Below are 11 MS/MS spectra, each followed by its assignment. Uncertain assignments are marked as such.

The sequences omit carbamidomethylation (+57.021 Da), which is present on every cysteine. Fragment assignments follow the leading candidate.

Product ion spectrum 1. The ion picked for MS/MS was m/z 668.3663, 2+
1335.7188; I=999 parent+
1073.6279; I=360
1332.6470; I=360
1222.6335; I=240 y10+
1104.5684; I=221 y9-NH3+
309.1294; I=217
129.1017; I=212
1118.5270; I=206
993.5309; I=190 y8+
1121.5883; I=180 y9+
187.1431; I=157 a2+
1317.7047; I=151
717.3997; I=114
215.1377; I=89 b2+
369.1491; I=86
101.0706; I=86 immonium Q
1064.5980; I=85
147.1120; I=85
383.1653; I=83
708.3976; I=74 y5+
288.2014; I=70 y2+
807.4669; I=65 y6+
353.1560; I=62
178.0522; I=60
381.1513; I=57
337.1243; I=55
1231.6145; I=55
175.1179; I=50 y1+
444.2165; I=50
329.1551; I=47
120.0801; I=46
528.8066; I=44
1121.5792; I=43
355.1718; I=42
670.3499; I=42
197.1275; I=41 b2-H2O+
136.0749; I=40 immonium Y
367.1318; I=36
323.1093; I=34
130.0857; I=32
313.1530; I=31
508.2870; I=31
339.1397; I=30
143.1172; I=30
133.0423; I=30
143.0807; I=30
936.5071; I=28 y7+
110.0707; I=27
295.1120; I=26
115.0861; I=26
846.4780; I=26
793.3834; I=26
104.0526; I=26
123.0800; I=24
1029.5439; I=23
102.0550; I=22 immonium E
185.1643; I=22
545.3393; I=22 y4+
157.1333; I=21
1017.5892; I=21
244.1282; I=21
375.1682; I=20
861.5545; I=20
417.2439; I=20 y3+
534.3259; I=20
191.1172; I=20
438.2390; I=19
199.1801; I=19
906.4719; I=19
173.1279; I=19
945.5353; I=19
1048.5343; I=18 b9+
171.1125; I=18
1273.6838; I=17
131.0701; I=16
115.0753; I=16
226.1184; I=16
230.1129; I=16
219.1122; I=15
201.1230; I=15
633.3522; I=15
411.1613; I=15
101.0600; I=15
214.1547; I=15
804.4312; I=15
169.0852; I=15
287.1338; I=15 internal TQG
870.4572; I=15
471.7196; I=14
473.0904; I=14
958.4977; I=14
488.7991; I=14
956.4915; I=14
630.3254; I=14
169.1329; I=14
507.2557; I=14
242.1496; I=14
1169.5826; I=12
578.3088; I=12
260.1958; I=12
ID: LTQGEVYKELR (99%)

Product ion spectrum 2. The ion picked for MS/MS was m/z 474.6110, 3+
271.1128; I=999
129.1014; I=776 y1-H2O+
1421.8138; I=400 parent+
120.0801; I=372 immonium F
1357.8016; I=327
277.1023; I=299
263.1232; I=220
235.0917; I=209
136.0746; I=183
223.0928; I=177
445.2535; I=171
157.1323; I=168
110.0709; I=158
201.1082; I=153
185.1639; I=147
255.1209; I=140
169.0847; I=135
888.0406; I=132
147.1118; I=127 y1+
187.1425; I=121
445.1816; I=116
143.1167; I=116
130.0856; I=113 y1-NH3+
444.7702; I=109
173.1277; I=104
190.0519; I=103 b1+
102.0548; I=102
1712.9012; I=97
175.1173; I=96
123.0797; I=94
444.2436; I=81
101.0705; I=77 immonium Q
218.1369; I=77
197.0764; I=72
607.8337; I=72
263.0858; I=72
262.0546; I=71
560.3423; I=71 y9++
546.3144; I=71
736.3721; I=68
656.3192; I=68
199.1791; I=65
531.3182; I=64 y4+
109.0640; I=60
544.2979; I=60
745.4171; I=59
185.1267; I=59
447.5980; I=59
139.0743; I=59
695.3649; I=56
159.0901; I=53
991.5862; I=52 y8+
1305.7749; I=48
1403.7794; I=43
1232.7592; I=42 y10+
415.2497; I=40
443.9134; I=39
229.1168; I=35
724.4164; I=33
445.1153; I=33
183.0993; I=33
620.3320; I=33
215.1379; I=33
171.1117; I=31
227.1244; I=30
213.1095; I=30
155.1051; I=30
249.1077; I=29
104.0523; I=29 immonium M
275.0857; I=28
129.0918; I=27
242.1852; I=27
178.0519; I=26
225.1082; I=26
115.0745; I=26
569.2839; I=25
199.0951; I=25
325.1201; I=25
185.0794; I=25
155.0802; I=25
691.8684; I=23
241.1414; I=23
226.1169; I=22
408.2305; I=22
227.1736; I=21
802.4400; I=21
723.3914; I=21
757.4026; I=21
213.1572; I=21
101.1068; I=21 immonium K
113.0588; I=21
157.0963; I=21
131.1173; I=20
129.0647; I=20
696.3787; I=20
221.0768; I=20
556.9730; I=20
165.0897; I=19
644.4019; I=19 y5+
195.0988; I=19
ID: [Acetyl]-M[Oxidation]IKLFSLKQQK (90%)

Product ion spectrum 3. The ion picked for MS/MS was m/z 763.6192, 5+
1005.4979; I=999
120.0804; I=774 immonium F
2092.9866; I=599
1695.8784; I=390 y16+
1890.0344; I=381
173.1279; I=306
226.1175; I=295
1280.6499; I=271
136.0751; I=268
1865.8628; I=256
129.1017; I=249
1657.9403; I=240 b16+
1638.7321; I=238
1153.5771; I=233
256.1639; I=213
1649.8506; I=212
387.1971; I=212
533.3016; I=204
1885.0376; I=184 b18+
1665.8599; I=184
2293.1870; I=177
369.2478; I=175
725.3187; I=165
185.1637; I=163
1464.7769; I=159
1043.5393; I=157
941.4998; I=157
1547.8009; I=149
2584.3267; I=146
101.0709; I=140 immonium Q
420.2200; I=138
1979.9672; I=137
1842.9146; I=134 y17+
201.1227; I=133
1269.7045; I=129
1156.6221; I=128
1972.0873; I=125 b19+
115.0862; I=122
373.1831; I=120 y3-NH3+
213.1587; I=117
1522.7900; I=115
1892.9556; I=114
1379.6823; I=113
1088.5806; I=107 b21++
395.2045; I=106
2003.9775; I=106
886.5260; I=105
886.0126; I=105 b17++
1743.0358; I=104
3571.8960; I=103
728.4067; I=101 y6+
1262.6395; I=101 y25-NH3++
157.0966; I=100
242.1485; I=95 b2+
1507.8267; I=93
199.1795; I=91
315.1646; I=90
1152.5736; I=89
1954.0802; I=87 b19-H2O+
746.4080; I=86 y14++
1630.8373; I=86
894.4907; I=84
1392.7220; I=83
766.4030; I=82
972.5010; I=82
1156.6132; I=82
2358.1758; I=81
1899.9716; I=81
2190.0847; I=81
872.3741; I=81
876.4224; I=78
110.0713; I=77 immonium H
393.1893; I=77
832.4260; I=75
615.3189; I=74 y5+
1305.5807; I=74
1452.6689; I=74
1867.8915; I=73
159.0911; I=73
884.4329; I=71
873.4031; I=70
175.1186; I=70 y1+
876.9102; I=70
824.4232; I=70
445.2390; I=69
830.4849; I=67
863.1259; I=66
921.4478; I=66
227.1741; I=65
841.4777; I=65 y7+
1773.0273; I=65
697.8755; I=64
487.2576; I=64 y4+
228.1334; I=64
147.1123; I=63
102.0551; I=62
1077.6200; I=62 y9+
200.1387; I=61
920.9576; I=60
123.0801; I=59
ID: LQVVDRPLPVRGGNVGINSFGFGGSNVHVILQPNTR (90%)

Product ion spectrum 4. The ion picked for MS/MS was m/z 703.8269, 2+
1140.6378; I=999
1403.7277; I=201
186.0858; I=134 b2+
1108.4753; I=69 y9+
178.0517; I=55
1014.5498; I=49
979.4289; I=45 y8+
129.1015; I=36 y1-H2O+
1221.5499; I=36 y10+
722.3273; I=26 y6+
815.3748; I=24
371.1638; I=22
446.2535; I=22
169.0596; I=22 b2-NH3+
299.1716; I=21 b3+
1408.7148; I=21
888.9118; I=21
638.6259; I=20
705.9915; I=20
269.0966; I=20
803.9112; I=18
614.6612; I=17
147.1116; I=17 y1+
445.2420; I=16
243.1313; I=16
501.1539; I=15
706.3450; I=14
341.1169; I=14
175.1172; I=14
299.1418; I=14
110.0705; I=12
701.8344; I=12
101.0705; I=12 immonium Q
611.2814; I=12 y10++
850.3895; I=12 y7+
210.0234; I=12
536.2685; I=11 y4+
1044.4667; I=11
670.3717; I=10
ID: GQIEEQGELM[Oxidation]EK (99%)

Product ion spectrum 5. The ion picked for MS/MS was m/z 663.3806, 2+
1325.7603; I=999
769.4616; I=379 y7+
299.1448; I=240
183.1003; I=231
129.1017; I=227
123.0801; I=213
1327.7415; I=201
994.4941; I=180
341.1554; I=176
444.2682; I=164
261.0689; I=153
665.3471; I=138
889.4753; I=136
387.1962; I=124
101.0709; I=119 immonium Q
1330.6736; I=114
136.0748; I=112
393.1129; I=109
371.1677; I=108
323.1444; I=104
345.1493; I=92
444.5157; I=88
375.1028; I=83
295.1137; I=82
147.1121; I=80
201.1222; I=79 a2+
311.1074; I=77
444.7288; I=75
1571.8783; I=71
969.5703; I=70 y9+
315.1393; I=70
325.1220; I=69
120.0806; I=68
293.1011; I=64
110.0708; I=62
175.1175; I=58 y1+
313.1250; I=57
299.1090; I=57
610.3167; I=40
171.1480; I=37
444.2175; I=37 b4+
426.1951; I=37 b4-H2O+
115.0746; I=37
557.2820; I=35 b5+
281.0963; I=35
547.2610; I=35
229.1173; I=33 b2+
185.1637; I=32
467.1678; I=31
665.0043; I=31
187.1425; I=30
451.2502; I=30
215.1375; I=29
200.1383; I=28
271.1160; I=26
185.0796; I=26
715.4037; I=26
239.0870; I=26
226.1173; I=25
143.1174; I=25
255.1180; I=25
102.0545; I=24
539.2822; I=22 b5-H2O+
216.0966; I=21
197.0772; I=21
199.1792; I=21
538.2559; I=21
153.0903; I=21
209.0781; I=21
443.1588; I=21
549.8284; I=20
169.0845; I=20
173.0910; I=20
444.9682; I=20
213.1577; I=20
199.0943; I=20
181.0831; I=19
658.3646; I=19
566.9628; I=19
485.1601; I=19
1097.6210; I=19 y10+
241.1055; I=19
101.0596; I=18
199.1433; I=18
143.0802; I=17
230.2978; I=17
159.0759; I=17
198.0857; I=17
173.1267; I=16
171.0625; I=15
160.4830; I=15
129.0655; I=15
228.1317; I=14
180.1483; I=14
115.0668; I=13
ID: DIQSLPQKAAVR (90%)

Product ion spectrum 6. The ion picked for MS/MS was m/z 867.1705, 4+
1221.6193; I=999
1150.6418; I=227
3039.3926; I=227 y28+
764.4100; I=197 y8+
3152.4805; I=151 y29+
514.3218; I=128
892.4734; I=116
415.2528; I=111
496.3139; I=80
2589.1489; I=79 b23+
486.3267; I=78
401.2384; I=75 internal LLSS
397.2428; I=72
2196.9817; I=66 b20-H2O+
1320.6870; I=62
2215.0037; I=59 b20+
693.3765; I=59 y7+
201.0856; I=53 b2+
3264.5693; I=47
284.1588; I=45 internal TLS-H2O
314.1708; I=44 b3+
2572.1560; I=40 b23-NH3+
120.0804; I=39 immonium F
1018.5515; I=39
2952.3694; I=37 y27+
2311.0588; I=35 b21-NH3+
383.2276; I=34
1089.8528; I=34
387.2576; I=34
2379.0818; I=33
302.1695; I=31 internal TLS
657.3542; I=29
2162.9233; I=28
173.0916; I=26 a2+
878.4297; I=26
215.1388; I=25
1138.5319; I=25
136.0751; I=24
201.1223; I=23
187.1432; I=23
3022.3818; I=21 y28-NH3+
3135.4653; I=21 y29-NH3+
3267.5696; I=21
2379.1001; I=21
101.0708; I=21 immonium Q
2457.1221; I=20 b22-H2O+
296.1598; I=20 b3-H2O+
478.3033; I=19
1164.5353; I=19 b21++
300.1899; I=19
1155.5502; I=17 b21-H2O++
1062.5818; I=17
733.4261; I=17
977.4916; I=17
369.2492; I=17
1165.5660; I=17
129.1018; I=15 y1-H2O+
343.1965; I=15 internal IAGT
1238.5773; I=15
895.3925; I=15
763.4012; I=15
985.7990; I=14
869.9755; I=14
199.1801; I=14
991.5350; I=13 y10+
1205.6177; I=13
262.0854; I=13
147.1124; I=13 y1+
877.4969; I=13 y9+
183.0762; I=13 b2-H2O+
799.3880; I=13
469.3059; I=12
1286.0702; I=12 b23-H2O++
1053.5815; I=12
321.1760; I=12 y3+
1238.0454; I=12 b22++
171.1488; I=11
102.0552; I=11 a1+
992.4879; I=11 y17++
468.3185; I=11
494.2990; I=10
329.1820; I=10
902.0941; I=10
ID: EALLSSAVDHGSDEARFWQDLM[Oxidation]NIAGTTLSSK (90%)

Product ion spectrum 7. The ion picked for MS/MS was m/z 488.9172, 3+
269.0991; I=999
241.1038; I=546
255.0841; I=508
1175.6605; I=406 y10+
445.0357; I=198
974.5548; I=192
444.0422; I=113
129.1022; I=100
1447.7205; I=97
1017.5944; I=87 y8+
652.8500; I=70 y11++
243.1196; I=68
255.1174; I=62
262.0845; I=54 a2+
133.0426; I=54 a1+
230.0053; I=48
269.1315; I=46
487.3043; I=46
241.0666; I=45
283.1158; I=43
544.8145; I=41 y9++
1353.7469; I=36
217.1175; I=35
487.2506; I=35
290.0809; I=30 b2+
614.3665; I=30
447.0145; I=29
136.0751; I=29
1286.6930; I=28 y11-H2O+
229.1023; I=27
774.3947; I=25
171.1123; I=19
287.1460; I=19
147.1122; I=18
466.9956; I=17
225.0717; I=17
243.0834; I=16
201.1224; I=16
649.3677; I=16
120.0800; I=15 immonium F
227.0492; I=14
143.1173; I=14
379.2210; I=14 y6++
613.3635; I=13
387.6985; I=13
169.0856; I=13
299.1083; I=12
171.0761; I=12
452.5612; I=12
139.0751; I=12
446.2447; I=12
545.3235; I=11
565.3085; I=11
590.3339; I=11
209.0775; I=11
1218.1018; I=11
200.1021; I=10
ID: CESAFLSKRNPR (90%)

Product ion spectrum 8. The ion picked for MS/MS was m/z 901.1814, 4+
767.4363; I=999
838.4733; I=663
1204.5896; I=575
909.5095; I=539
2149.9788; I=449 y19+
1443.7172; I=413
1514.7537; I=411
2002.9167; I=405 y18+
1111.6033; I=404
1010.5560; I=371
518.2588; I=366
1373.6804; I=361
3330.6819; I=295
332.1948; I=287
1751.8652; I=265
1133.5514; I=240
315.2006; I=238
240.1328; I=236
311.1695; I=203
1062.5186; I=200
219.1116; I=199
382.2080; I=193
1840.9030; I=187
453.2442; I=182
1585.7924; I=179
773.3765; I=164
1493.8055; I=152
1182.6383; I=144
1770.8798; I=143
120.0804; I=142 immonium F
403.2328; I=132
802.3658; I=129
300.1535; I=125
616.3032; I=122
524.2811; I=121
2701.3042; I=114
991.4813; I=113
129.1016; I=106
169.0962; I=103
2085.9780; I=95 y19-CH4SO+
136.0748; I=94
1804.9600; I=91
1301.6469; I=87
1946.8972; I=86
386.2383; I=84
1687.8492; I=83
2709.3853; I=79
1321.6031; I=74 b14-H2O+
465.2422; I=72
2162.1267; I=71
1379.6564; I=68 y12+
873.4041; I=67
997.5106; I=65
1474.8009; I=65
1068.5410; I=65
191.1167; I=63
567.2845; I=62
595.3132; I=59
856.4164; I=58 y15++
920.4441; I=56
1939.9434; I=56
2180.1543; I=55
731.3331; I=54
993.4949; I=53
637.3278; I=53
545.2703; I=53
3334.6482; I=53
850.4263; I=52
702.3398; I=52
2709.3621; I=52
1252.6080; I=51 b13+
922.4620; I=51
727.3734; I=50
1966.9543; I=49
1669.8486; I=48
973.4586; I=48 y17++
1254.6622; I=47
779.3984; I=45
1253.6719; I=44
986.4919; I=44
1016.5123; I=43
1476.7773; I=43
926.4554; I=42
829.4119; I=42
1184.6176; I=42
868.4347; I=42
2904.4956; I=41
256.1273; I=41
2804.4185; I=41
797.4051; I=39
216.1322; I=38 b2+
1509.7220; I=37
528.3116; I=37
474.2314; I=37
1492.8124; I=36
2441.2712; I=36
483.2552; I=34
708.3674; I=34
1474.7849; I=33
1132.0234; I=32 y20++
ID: SKPFAFGNSSATGSLFGFSFNAPLKNSNSEM[Oxidation]TSR (60%); alternatively something unlisted (40%)

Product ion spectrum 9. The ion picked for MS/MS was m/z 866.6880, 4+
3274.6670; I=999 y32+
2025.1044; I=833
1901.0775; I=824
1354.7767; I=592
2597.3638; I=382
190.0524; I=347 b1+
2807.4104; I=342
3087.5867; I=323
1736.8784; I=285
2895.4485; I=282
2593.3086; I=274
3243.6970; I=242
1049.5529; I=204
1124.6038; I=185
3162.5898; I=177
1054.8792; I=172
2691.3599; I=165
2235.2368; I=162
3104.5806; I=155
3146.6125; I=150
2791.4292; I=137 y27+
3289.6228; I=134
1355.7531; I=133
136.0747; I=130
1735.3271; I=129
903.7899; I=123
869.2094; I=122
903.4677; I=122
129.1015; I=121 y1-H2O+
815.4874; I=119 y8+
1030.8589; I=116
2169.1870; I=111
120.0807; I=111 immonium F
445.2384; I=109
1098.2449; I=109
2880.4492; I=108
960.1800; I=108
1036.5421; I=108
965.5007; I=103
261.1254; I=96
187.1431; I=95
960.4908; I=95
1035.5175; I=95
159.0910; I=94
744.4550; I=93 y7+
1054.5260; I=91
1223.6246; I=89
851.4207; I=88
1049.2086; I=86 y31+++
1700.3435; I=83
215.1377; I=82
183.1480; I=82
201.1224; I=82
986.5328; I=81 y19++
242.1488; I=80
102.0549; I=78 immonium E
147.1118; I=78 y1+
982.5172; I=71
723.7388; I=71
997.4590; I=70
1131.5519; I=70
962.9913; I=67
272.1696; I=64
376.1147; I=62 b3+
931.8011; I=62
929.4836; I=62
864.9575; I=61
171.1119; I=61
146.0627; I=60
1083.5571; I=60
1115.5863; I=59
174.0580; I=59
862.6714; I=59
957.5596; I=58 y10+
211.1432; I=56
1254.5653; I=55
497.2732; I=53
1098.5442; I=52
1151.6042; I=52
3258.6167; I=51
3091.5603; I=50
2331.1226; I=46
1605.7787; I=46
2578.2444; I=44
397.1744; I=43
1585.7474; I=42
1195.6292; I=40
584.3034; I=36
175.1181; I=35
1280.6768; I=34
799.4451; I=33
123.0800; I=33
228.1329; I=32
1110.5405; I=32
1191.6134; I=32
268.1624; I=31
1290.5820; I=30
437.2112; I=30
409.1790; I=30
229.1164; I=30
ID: [Acetyl]-M[Oxidation]EGPLSVFGDRSTGEAVRSQNVMAAASIANIVK (85%); alternatively something unlisted (15%)

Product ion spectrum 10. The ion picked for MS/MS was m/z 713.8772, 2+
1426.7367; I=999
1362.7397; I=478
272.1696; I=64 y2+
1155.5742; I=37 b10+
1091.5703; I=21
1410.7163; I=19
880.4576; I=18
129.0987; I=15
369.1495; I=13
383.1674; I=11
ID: VNGRPLEM[Oxidation]IEPR (60%); alternatively something unlisted (40%)

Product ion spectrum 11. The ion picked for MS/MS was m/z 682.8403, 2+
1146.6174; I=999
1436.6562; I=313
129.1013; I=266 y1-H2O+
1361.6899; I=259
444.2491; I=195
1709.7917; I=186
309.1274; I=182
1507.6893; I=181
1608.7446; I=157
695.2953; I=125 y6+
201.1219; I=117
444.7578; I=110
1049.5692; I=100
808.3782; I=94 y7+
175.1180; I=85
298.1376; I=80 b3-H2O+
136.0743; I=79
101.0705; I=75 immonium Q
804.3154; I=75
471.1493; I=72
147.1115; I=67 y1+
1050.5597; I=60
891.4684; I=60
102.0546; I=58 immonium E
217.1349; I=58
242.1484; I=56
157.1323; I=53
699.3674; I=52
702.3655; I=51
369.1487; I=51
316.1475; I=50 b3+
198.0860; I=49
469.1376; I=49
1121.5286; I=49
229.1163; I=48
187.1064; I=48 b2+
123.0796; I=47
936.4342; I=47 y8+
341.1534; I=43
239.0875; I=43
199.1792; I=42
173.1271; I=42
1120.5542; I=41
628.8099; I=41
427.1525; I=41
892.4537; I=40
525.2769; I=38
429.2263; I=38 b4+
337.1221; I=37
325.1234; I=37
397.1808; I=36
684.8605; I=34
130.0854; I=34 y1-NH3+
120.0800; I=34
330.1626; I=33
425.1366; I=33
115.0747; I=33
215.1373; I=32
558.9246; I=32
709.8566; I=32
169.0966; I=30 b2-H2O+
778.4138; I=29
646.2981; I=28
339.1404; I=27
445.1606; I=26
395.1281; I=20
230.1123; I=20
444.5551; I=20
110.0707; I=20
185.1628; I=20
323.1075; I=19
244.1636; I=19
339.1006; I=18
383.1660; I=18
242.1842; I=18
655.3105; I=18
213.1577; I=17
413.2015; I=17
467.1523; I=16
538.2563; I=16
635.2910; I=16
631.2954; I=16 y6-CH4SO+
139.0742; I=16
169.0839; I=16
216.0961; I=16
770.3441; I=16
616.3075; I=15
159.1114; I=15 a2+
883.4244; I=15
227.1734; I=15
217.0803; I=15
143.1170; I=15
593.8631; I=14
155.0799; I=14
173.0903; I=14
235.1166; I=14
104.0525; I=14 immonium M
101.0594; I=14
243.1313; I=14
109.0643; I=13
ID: VSELQLSAM[Oxidation]DQK (90%)

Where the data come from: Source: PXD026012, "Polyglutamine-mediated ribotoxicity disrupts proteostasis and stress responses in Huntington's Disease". The study's record names Homo sapiens and Mus musculus. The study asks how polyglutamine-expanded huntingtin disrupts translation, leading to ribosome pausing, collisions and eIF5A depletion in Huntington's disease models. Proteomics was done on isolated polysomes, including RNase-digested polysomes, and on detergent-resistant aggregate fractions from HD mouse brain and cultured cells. For digestion, trypsin was used. These are deconvoluted peaks, so an ion of higher charge, the precursor included, can appear at its 1+ m/z.